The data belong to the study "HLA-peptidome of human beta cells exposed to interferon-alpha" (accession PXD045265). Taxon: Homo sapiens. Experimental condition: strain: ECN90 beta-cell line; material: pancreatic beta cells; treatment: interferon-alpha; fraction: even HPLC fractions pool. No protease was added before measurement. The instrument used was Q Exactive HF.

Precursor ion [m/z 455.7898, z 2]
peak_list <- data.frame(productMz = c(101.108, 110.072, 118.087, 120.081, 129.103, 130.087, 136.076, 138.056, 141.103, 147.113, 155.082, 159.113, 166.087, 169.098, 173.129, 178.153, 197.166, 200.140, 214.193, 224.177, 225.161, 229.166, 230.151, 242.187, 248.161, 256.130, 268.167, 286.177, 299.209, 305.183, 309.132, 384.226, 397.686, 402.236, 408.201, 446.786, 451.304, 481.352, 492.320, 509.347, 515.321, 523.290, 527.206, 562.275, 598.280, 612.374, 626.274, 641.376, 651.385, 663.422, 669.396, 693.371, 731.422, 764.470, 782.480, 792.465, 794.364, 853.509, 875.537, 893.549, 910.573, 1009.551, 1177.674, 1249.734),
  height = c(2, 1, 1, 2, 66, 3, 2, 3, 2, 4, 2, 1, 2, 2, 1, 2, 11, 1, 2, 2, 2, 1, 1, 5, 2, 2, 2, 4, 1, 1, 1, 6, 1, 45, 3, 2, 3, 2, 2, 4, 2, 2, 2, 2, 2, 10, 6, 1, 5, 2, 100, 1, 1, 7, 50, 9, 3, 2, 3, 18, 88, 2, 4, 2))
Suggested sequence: KIGPLPGTK
Confidence: 99%
Elemental formula: C42H75N11O11
Theoretical neutral mass: 909.5648 Da
Error: +0.3 ppm
Matched intensity: 80%
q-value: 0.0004
Source protein: F-box only protein 5 (FBXO5, Q9UKT4)
Residues: 430-438
Taxon: Homo sapiens
Stretches of unproven order: none
Fragment matches: {"101.108": "a1+", "129.103": "y1-H2O+", "130.087": "y1-NH3+", "147.113": "y1+", "155.082": "int GP", "214.193": "a2+", "224.177": "b2-H2O+", "225.161": "b2-NH3+", "230.151": "y2-H2O+", "242.187": "b2+", "248.161": "y2+", "256.130": "int PGT", "268.167": "int IGP", "299.209": "b3+", "305.183": "y3+", "384.226": "y4-H2O+", "402.236": "y4+", "446.786": "prec-H2O++", "481.352": "a5+", "492.320": "b5-NH3+", "509.347": "b5+", "515.321": "y5+", "612.374": "y6+", "651.385": "y7-H2O+", "663.422": "b7+", "669.396": "y7+", "764.470": "b8+", "782.480": "y8+", "910.573": "prec+"}